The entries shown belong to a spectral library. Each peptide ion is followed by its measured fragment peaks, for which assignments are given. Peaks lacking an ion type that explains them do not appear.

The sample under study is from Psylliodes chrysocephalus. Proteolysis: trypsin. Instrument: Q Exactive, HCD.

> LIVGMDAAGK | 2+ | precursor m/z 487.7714
199.181/100 (a2+) | 86.097/100 (immonium L/I) | 748.365/47 (y8+) | 72.081/39 (immonium V) | 227.175/39 (b2+) | 422.224/29 (y9-H2O++) |
649.296/28 (y7+) | 104.053/26 (immonium M) | 147.113/13 (y1+) | 129.102/12 (y1-H2O+) | 275.170/9 (y3+) | 461.237/9 (y5+) |
204.134/8 (y2+) | 346.210/8 (y4+)
ID confidence: 99%

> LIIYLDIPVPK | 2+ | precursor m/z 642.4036
199.180/100 (a2+) | 227.175/85 (b2+) | 244.165/57 (y2+) | 440.287/44 (y4+) | 944.546/35 (y8+) | 1057.627/32 (y9+) |
781.481/29 (y7+) | 249.160/28 (internal IY-CO) | 277.155/19 (internal IY) | 668.397/17 (y6+) | 136.076/17 (immonium Y) | 553.372/16 (y5+) |
340.259/15 (b3+) | 505.265/14 (internal IYLD) | 129.102/12 (y1-H2O+) | 392.180/9 (internal YLD) | 147.112/8 (y1+) | 390.237/8 (internal IIY) |
197.129/6 (internal PV) | 226.155/6 (y2-H2O+) | 169.133/6 (internal PV-CO) | 326.171/4 (internal DIP) | 503.323/4 (b4+) | 130.087/3 (y1-NH3+)
ID confidence: 99%